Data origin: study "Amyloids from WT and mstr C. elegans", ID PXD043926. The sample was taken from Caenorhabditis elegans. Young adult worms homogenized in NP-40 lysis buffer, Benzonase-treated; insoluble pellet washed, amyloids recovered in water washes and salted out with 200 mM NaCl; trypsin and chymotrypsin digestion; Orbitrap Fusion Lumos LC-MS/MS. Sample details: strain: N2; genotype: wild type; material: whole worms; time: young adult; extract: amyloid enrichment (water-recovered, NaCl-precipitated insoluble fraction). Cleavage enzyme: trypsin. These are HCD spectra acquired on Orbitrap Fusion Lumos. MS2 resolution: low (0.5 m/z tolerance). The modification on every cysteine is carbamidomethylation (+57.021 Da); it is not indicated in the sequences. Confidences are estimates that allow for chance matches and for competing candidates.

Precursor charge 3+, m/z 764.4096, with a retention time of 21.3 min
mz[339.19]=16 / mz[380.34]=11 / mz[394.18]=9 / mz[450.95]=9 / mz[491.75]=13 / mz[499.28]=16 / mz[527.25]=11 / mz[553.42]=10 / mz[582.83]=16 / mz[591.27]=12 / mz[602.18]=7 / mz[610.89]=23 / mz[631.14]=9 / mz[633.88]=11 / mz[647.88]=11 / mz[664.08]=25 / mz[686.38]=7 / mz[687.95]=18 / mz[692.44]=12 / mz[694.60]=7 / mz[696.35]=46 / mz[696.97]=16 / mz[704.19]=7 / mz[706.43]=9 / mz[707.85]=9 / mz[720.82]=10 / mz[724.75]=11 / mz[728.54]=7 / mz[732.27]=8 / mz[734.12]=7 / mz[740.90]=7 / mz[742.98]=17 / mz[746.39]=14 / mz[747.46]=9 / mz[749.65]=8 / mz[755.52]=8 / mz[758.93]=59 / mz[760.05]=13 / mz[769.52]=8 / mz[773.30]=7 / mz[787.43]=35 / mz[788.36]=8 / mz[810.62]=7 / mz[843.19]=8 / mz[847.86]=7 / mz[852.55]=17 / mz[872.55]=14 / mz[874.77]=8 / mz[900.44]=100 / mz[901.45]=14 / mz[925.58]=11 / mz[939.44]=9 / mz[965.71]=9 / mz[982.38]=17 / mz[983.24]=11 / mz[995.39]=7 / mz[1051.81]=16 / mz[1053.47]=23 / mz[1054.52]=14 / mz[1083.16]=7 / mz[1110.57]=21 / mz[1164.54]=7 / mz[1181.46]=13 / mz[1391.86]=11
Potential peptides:
1. LMRSEGIIPIQAGSNKYASQK (highly likely, 90%)
Elemental formula: C99H167N29O31S
Calculated monoisotopic mass: 2290.2104 Da
Error: -1.5 ppm
Intensity explained: 47%
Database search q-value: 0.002
Protein match: Calponin-like protein OV9M (clik-1, Q23050)
Location: 96-116
Peak labels: 982.38 = y9, 491.75 = y9^2, 1053.47 = y10, 527.25 = y10^2, 1181.46 = y11, 591.27 = y11^2, 647.88 = y12^2, 696.35 = y13^2, 602.18 = y17^3, 631.14 = y18^3, 787.43 = b7, 394.18 = b7^2, 900.44 = b8, 450.95 = b8^2, 499.28 = b9^2, 1110.57 = b10, 965.71 = b18^2, 1164.54 = y11-17, 610.89 = b11-18^2, 788.36 = b7+i, 901.45 = b8+i, 983.24 = y9+i, 1054.52 = y10+i